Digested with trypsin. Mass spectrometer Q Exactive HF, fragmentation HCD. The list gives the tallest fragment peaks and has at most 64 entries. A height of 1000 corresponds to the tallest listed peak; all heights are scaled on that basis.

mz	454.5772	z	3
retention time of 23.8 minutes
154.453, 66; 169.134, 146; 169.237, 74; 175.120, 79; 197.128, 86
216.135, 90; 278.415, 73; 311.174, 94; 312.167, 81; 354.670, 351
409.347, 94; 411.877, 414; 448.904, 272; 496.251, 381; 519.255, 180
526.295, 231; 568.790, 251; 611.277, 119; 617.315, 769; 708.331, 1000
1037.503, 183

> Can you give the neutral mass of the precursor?
It is 1360.710 Da, since (m/z − 1.00728) × 3 gives that value.

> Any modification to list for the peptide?
None to report.

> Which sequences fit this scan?
- KPVNSKPDSAYR: 0.99

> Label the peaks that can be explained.
PV-CO internal (169.134), y1 (175.120), PV internal (197.128), SK internal (216.135), PVN internal (311.174), y6++ (354.670), y11+++ (411.877), precursor-NH3+++ (448.904), y4 (496.251), y9++ (519.255), b5 (526.295), y10++ (568.790), y5 (611.277), y11++ (617.315), y6 (708.331), y9 (1037.503)